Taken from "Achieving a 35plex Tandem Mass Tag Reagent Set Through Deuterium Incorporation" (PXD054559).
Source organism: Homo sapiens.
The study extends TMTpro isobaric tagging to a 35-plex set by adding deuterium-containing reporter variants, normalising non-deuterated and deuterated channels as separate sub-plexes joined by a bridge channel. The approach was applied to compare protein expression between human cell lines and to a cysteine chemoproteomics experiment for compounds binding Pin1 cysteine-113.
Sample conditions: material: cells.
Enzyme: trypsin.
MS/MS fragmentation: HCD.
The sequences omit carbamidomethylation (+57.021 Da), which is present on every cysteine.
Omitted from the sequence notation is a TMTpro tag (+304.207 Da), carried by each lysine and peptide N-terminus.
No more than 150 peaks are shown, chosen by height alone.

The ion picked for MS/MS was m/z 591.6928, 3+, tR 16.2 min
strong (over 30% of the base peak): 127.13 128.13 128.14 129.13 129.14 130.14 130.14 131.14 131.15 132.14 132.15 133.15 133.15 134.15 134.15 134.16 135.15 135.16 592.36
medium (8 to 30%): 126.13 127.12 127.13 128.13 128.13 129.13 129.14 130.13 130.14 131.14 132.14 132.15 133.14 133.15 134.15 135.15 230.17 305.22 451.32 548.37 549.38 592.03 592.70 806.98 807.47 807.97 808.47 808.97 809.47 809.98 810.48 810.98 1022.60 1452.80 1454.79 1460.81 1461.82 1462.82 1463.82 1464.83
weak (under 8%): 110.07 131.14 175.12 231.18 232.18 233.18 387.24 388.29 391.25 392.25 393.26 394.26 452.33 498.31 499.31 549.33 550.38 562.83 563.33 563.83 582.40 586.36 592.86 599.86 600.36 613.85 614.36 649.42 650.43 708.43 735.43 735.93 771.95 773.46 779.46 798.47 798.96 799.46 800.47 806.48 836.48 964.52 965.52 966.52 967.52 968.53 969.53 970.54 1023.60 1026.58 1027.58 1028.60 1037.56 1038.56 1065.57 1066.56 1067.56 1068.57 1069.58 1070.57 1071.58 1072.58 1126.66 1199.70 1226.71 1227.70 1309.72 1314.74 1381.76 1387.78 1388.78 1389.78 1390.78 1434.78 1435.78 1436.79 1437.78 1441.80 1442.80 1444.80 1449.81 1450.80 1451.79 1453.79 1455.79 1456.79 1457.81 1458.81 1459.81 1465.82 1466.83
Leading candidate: KEEETPK
Chance of being right: 0.90
Formula: C60[13C]21H136N12[15N]6O24; Calculated mass: 1772.0502 Da; Precursor mass error: +3.6 ppm; Protein: Remodeling and spacing factor 1 (RSF1, Q96T23); Residues: 237-243; Species: Homo sapiens; Precursor neutral mass: 1772.057 Da; Residues whose order the peaks leave open: K1-E3
What each peak is: 451.32: y1; 548.37: y2; 649.42: y3; 498.31: b3++; 562.83: b4++; 305.22: intact tag; 126.13: reporter; 127.12: reporter; 127.13: reporter; 127.13: reporter; 128.13: reporter; 128.13: reporter; 128.13: reporter; 128.14: reporter; 129.13: reporter; 129.13: reporter; 129.14: reporter; 129.14: reporter; 130.13: reporter; 130.14: reporter; 130.14: reporter; 130.14: reporter; 131.14: reporter; 131.14: reporter; 131.14: reporter; 131.15: reporter; 132.14: reporter; 132.14: reporter; 132.15: reporter; 132.15: reporter; 133.14: reporter; 133.15: reporter; 133.15: reporter; 133.15: reporter; 134.15: reporter; 134.15: reporter; 134.15: reporter; 134.16: reporter; 135.15: reporter; 135.15: reporter; 135.16: reporter; 452.33: y1 iso1; 549.38: y2 iso1; 550.38: y2 iso2